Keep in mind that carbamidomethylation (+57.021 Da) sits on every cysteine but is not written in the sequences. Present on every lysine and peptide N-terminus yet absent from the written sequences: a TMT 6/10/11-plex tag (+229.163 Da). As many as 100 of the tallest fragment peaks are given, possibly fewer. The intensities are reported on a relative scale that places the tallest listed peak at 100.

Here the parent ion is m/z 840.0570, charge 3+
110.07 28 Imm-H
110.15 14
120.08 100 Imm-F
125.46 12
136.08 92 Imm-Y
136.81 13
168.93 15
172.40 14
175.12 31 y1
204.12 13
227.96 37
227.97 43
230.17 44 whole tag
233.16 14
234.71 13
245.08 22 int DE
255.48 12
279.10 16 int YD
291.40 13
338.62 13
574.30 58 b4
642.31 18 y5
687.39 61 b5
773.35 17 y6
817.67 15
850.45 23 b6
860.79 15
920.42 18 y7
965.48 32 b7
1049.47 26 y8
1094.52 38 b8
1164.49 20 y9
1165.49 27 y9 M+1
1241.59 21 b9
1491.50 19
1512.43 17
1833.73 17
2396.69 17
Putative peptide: ATGDLYDEFIDEFMHACVR - almost certain, 99%
Formula: C108[13C]4H165N26[15N]O35S2
Monoisotopic mass: 2517.1507 Da
Precursor mass error: -0.6 ppm
Share of listed intensity explained: 68%
Bonds covered: 12 of 18
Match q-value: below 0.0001
Measured neutral mass: 2517.149 Da
Order not fixed by the main ion series: A1-D4, H15-V18

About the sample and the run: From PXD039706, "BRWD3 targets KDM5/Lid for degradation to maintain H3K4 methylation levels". Species of origin: Drosophila melanogaster. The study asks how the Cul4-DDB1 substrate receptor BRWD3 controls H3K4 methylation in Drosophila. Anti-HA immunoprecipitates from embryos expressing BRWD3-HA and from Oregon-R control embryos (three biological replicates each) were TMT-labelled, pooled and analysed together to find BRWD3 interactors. Experimental condition: material: embryos; time: 18-24 h after egg laying; extract: anti-HA immunoprecipitation; mixed conditions: BRWD3-HA IP and Oregon-R control IP, 3 replicates each. Proteolysis: trypsin. The instrument in this experiment was Orbitrap Fusion; ions were fragmented by HCD.